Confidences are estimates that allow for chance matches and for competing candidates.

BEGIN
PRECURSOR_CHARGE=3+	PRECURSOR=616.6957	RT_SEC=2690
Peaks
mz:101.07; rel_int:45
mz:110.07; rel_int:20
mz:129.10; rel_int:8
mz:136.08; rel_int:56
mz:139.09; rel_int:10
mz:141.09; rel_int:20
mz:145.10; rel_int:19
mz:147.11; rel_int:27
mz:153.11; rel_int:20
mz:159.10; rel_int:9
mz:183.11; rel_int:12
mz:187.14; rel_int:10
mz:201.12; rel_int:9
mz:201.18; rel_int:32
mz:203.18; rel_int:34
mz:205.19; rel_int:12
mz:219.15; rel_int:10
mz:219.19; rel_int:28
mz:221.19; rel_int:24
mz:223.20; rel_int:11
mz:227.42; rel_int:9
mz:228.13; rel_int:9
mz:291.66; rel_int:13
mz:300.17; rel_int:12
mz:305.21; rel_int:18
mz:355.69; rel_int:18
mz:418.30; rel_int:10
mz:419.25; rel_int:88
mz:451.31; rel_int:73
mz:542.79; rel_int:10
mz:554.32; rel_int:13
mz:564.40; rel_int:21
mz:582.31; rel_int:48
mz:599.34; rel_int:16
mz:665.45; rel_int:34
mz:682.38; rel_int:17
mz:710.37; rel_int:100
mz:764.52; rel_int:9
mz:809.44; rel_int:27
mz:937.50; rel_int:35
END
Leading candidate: [iTRAQ8plex]-NYQVQFVTLK[iTRAQ8plex]
Certainty: 99%
PTMs: an iTRAQ 8-plex tag on the N-terminus and an iTRAQ 8-plex tag on K10 | Elemental formula: C72[13C]14H138N20[15N]2O22 | Bonds covered: 8 of 9 | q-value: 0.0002 | Organism: Capra hircus | Measured neutral mass: 1847.065 Da
Explained peaks:
101.07	imm(Q)
136.08	imm(Y)
183.11	internal VT-H2O
201.12	internal VT
228.13	internal QV
305.21	cleaved tag
419.25	b1
451.31	y1
554.32	a2
564.40	y2
582.31	b2
665.45	y3
682.38	a3
710.37	b3
809.44	b4
937.50	b5

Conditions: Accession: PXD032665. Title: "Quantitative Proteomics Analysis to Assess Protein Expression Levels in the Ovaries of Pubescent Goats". The sample analysed here came from Capra hircus. The digesting enzyme was trypsin. Recorded on Q Exactive HF.